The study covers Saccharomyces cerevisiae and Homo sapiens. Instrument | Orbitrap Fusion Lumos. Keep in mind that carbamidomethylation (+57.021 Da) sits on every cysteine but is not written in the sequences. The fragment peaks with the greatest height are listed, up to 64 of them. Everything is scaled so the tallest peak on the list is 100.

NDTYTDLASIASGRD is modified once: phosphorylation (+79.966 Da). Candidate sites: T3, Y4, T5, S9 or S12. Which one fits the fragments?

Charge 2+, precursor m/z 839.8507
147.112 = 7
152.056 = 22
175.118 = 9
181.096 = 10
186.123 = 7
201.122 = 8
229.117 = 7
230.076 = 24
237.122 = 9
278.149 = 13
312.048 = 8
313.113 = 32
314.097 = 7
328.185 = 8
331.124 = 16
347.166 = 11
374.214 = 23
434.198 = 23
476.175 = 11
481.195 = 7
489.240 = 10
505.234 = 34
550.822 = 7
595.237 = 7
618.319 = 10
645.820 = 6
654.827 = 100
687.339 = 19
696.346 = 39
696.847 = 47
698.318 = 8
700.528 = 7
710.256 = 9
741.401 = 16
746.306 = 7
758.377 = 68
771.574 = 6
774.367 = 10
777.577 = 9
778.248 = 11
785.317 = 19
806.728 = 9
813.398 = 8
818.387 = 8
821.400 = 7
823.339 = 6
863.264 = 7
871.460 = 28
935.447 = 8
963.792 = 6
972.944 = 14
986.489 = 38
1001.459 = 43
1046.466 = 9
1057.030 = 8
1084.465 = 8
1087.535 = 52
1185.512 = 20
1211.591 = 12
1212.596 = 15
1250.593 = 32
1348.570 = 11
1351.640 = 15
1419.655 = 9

So it is S9: NDTYTDLAS(ph)IASGRD. y4 at 434.198, y5 at 505.234 and y6 at 618.319 will fit S9 but will not fit S12. Ion evidence (b6 at 710.256, y7 at 785.317 and y10 at 1084.465) fits S9, not T5. b6 at 710.256, y7 at 785.317 and y11 at 1185.512 will fit S9 but will not fit Y4.

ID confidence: secure, 99%
Peak identities: 201.122 is int(DL-28) | 229.117 is int(DL) | 230.076 is b2 | 313.113 is b3-18 | 314.097 is b3-17 | 331.124 is b3 | 347.166 is y3 | 434.198 is y4 | 476.175 is b4-18 | 481.195 is int(DTYT) | 505.234 is y5 | 595.237 is b5 | 618.319 is y6 | 687.339 is y7-98 | 710.256 is b6 | 758.377 is y8-98 | 785.317 is y7 | 823.339 is b7 | 871.460 is y9-98 | 986.489 is y10-98 | 1084.465 is y10 | 1087.535 is y11-98 | 1185.512 is y11 | 1250.593 is y12-98 | 1348.570 is y12 | 1351.640 is y13-98